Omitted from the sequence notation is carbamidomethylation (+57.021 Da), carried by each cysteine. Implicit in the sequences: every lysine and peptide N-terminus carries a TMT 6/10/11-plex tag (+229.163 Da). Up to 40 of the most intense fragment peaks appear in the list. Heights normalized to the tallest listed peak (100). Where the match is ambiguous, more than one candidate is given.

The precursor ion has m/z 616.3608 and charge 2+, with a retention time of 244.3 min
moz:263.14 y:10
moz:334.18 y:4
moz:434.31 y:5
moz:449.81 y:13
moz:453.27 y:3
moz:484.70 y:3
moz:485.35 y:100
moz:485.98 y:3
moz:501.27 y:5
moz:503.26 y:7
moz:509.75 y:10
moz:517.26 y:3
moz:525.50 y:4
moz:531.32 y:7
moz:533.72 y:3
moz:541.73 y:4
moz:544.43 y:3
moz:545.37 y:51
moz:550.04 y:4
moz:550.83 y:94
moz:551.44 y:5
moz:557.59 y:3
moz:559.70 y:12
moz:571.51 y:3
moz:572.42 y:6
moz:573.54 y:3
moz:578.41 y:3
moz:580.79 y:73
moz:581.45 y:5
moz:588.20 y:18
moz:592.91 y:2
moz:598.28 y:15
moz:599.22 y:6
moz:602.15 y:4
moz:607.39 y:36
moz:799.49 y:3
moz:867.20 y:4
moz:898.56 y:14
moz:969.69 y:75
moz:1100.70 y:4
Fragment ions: 263.14 y(2); 334.18 y(3); 799.49 b(5); 898.56 b(6); 969.69 b(7); 1100.70 b(8); 607.39 precursor-H2O²⁺
Candidate sequences:
  VILEDVAML: high
Formula: C53[13C]4H99N10[15N]O16S
Error: -2.1 ppm
Matched intensity: 23%
Peptide ends: one end was not made by the enzyme
Residues whose order the peaks leave open: V1-D5

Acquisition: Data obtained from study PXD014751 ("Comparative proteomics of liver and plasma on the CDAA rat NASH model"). Sample organism: Rattus norvegicus. The sample: strain: Han Wistar (RjHan:WI); time: 12 weeks on diet; diet: CDAA and CSAA animals mixed in one TMT plex. Enzyme: trypsin. Mass spectrometer: Orbitrap Fusion Lumos. Fragmentation method: CID. The fragment scans are low resolution (about ±0.5 m/z).